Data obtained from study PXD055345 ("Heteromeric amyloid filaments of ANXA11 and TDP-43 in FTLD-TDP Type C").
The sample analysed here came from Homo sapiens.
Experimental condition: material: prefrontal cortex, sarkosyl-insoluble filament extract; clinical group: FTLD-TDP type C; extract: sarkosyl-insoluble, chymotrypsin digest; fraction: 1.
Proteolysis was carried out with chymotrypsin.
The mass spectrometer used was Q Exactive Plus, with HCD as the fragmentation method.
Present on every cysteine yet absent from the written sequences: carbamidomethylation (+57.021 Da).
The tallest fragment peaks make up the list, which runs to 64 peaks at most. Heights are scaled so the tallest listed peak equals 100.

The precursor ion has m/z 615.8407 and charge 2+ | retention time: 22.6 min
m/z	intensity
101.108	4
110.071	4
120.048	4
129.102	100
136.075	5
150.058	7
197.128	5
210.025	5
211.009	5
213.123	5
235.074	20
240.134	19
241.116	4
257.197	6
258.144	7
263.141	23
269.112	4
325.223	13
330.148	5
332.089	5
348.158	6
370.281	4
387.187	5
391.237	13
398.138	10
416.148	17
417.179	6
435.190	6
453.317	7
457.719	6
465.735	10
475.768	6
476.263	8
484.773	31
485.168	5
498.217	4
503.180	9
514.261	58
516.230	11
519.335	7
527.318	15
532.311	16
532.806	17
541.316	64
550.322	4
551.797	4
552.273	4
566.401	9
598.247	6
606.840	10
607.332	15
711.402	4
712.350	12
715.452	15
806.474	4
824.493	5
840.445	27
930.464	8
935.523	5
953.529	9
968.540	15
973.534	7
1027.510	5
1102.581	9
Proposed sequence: KEEEPVKKIM
Probability: 0.99
PTMs: none
Molecular formula: C54H95N13O17S
Theoretical neutral mass: 1229.6690 Da
Share of listed intensity explained: 53%
Bonds covered: 8 of 9
From protein: Heterogeneous nuclear ribonucleoprotein D0 (HNRNPD, Q14103)
Location: 231-240
Specificity: one end was not made by the enzyme
Peak assignments: a1 (101.108), y1 (150.058), int PV (197.128), b2-H2O (240.134), b2-NH3 (241.116), int KK (257.197), b2 (258.144), y2 (263.141), int PVK (325.223), int KKI (370.281), b3 (387.187), y3 (391.237), int PVKK (453.317), b8-H2O++ (475.768), b8-NH3++ (476.263), b8++ (484.773), b4-H2O (498.217), b4 (516.230), y4 (519.335), b9-H2O++ (532.311), b9-NH3++ (532.806), b9++ (541.316), y9++ (551.797), int PVKKI (566.401), p-H2O++ (606.840), p-NH3++ (607.332), b6 (712.350), y6 (715.452), b7 (840.445), b8 (968.540), y8 (973.534), y9 (1102.581)